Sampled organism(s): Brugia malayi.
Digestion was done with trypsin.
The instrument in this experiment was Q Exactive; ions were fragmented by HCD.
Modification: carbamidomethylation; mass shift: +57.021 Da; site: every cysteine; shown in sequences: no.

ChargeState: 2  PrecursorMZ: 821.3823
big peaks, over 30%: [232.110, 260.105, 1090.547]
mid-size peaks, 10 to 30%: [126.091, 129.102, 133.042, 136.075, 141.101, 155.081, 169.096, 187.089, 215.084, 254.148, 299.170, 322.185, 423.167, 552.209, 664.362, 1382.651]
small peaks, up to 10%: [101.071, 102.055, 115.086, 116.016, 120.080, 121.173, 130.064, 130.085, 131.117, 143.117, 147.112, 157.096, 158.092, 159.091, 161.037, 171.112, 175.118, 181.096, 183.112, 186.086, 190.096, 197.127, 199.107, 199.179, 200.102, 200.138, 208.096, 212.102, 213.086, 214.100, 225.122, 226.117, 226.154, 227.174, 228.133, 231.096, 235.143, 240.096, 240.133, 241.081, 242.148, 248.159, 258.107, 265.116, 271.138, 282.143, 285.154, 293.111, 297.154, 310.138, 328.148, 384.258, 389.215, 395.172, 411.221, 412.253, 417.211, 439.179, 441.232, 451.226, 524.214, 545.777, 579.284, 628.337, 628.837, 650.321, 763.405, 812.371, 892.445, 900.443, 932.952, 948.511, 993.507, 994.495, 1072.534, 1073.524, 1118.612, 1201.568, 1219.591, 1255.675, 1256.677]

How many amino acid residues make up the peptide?
Length: 13 residues.

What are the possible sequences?
CVYEPTELAQEFR
Reliability: near certain

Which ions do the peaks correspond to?
175.118	y1 +R
322.185	y2 +F
451.226	y3 +E
579.284	y4 +Q
650.321	y5 +A
763.405	y6 +L
892.445	y7 +E
1090.547	y9 +PT
545.777	y9++
1219.591	y10 +E
1382.651	y11 +Y
260.105	b2 +CV
423.167	b3 +Y
552.209	b4 +E
158.092	y1-NH3
1072.534	y9-H2O
1073.524	y9-NH3
1201.568	y10-H2O
133.042	a1
232.110	a2
395.172	a3
524.214	a4
812.371	parent-H2O++
171.112	int. PT-CO
181.096	int. PT-H2O
199.107	int. PT
200.102	int. AQ
213.086	int. TE-H2O
231.096	int. TE
240.096	int. QE-H2O
258.107	int. QE
265.116	int. YE-CO
293.111	int. YE
310.138	int. EPT-H2O
328.148	int. EPT
441.232	int. PTEL
101.071	imm(Q)
102.055	imm(E)
120.080	imm(F)
136.075	imm(Y)

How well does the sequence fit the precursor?
From the calculated m/z, 821.3825, an error of -0.2 ppm follows.